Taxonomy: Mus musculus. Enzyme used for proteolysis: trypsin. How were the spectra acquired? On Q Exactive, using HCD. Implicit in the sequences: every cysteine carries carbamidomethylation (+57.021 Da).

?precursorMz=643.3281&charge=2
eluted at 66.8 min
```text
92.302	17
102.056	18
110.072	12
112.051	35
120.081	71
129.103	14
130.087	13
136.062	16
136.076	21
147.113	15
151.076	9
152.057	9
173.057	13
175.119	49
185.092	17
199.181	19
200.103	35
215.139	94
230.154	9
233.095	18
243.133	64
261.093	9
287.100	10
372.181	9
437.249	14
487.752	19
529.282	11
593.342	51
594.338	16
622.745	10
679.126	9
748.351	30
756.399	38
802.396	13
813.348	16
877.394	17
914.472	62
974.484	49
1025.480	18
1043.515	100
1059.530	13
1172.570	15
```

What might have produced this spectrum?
{"IEEGTYGVVYR": "99%"}

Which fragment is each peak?
175.119 = y(1); 437.249 = y(3); 593.342 = y(5); 756.399 = y(6); 914.472 = y(8); 1043.515 = y(9); 1172.570 = y(10); 243.133 = b(2); 372.181 = b(3); 215.139 = a(2); 102.056 = E immonium; 136.076 = Y immonium

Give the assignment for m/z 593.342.
The identity of the m/z 593.342 peak is y(5): the last 5 residues (GVVYR), charge 1+.

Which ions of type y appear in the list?
y1, y3, y5, y6, y8, y9 and y10.

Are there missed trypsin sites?
None present.